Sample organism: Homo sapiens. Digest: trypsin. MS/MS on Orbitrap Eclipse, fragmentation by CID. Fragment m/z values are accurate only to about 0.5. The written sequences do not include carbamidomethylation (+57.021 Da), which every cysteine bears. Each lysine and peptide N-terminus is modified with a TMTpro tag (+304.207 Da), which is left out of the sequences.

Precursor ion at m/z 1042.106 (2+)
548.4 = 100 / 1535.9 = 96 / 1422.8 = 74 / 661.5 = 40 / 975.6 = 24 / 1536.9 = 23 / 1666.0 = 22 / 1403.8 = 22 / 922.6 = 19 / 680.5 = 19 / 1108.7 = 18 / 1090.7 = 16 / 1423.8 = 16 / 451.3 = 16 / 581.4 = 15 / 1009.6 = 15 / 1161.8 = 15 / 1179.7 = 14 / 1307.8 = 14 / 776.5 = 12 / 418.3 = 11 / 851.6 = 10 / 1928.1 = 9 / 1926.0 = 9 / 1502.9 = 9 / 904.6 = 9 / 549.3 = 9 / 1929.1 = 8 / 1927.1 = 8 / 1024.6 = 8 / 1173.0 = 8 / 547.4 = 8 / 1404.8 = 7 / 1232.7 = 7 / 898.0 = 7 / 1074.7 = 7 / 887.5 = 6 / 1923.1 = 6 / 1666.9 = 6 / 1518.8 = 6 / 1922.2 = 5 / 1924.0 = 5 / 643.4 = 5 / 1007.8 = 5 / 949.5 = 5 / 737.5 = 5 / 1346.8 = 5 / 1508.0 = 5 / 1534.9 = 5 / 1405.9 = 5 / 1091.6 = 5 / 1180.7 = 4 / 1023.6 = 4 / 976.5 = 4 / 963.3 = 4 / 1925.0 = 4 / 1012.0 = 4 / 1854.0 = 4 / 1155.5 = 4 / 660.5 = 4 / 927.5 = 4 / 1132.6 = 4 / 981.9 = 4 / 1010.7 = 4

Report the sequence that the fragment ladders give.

Given a precursor m/z of 1042.106 and a charge of 2+, the neutral mass equals 2082.197 Da.

y series, read from the C-terminus, beginning at water plus a proton (19.018):
y1 451.3: +432.3 = K(+304.21)
y2 548.4: +97.1 = P
y3 661.5: +113.1 = L/I
y4 776.5: +115.0 = D
y5 904.6: +128.1 = Q
y6 975.6: +71.0 = A
y7 1074.7: +99.1 = V
y8 1161.8: +87.1 = S
y9 1232.7: +70.9 = A
y10 1346.8: +114.1 = N
y11 1403.8: +57.0 = G
y12 1502.9: +99.1 = V
y13 1666.0: +163.1 = Y
How far from the last y ion to MH+? 417.2 = L/I with the terminal +304.21

b ladder, read from the N-terminal end, beginning with a proton (1.007):
b1 418.3: +417.3 = L/I with the terminal +304.21
b2 581.4: +163.1 = Y
b3 680.5: +99.1 = V
b4 737.5: +57.0 = G
b5 851.6: +114.1 = N
b6 922.6: +71.0 = A
b7 1009.6: +87.0 = S
b8 1108.7: +99.1 = V
b9 1179.7: +71.0 = A
b10 1307.8: +128.1 = Q
b11 1422.8: +115.0 = D
b12 1535.9: +113.1 = L/I
What remains between the final b ion and the whole peptide (MH+, less water)? 529.3 = a gap that may be K(+304.21) + P (this step gives no order)

Answer: the peptide is IYVGNASVAQDIPK, with calculated mass 2082.197 Da. Caveat: nothing in these steps tells L from I.

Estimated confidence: almost certain, 99%
What each peak is:
- 451.3: y1
- 548.4: y2
- 661.5: y3
- 776.5: y4
- 904.6: y5
- 975.6: y6
- 1074.7: y7
- 1161.8: y8
- 1232.7: y9
- 1346.8: y10
- 1403.8: y11
- 1502.9: y12
- 1666.0: y13
- 418.3: b1
- 581.4: b2
- 680.5: b3
- 737.5: b4
- 851.6: b5
- 922.6: b6
- 1009.6: b7
- 1108.7: b8
- 1179.7: b9
- 1307.8: b10
- 1422.8: b11
- 1535.9: b12
- 643.4: y3-H2O
- 887.5: y5-NH3
- 1090.7: b8-H2O
- 1518.8: b12-NH3
- 549.3: y2 isotope
- 976.5: y6 isotope
- 1010.7: b7 isotope
- 1180.7: b9 isotope
- 1423.8: b11 isotope
- 1536.9: b12 isotope
- 1666.9: y13 isotope